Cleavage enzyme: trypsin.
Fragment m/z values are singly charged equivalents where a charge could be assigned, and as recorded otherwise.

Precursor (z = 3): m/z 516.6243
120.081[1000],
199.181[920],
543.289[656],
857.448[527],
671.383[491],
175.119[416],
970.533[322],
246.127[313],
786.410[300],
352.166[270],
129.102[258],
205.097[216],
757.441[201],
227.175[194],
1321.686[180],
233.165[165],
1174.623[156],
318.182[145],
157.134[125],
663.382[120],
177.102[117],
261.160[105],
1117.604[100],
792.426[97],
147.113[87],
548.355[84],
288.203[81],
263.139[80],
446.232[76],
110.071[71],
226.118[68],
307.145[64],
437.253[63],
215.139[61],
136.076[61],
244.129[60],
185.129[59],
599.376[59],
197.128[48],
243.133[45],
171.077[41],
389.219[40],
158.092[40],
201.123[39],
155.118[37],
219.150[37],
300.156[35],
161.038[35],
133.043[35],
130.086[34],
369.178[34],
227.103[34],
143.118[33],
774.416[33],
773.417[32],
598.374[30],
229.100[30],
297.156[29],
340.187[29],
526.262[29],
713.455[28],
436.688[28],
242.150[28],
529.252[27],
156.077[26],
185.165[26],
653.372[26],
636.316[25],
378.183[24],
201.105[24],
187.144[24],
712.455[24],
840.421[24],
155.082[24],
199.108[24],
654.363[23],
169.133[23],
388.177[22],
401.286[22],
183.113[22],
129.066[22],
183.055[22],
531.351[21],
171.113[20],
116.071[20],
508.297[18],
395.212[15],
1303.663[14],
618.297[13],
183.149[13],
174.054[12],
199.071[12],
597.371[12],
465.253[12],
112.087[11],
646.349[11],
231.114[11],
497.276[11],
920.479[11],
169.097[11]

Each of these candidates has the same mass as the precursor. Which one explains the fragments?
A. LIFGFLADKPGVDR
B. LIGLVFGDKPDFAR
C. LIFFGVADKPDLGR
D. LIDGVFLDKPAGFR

A
The matched b and y ions number 12 for A, 3 for B, 5 for C and 3 for D.

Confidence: very strong
Fragment matches: 112.087: immonium R-NH3 | 120.081: immonium F | 155.082: int PG | 157.134: int LA-CO | 158.092: y1-NH3 | 175.119: y1 | 177.102: int FG-CO | 185.129: int LA | 199.181: a2 | 205.097: int FG | 227.175: b2 | 233.165: int IF-CO | 244.129: int DK | 261.160: int IF | 263.139: y5-H2O++ | 300.156: int LAD | 318.182: int IFG | 352.166: int FGF | 369.178: int PGVD | 389.219: y3 | 446.232: y4 | 465.253: int IFGF | 526.262: y5-NH3 | 543.289: y5 | 653.372: y6-H2O | 654.363: y6-NH3 | 671.383: y6 | 786.410: y7 | 840.421: y8-NH3 | 857.448: y8 | 970.533: y9 | 1117.604: y10 | 1174.623: y11 | 1321.686: y12